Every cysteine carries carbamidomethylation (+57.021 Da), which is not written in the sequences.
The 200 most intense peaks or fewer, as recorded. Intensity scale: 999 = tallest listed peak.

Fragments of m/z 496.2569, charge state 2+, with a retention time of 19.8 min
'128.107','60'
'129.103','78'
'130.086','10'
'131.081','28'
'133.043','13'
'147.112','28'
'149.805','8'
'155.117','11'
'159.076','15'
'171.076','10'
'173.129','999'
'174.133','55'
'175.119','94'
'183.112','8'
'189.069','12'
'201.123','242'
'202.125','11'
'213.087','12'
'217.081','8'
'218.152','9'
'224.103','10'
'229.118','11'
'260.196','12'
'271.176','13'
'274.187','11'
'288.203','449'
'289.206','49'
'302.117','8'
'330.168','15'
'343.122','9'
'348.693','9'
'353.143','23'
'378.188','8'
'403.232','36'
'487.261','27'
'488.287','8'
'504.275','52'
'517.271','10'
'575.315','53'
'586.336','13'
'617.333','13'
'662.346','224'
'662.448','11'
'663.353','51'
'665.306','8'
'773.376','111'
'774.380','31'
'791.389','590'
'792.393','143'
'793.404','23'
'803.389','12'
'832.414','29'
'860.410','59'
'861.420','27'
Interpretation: TVESATDIR (confident, 99%)
Bonds covered: 7 of 8 | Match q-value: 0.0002 | Species: Canis lupus | Precursor neutral mass: 990.499 Da
Marked peaks:
m/z 175.119: y1+ +R
m/z 288.203: y2+ +I
m/z 403.232: y3+ +D
m/z 504.275: y4+ +T
m/z 575.315: y5+ +A
m/z 662.346: y6+ +S
m/z 791.389: y7+ +E
m/z 201.123: b2+ +TV
m/z 330.168: b3+ +E
m/z 271.176: y2-NH3+
m/z 773.376: y7-H2O+
m/z 183.112: b2-H2O+
m/z 173.129: a2+
m/z 131.081: int. SA-CO
m/z 159.076: int. SA
m/z 217.081: int. ES
m/z 229.118: int. VE
m/z 174.133: a2+ M+1
m/z 202.125: b2+ M+1
m/z 289.206: y2+ M+1
m/z 663.353: y6+ M+1
m/z 774.380: y7-H2O+ M+1
m/z 792.393: y7+ M+1

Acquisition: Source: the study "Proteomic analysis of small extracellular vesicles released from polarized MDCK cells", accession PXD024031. Material from Canis lupus familiaris was analysed. Sample details: strain: MDCK; material: small extracellular vesicles (100,000 g pellet) from conditioned medium; medium: culture medium without fetal bovine serum. Proteins were proteolysed with trypsin. Spectrometer: Q Exactive.